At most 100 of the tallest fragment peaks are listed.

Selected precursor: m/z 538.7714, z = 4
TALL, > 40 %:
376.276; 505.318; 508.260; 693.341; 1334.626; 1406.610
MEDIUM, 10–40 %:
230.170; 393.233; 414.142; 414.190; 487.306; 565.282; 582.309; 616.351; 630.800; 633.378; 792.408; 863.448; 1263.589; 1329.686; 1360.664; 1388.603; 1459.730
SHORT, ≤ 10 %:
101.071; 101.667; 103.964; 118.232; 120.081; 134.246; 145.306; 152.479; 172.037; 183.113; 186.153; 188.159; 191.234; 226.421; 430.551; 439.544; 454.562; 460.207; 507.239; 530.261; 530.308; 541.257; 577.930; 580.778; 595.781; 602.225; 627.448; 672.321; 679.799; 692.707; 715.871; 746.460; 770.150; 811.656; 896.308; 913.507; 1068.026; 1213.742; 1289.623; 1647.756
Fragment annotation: y1 +K(+229.16) 376.28, y2 +E 505.32, y3 +Q 633.38, y4 +L 746.46, y8++ 595.78, y9 +V 1289.62, y10 +A 1360.66, y11 +V 1459.73, b1 +(+229.16)-Y 393.23, b2 +D 508.26, b3 +G 565.28, b4 +Q 693.34, b5 +V 792.41, b6 +A 863.45, b11 1406.61, b13 +LQ 1647.76, y2-H2O 487.31, y3-NH3 616.35, y10-NH3++ 672.32, b11-H2O 1388.60, imm(Q) 101.07, imm(F) 120.08, tag ion 230.17
Sequence: (+229.16)-YDGQVAVFGSDLQEK(+229.16) plus a calcium ion in place of two protons (+37.947 Da), site not determined
Probability correct: 0.90
Lower-ranked matches: none in contention
Measured neutral mass: 2151.056 Da

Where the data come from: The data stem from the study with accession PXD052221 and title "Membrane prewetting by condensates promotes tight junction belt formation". Species: Canis lupus familiaris. Cleavage enzyme: trypsin. Instrument | Orbitrap Fusion Lumos.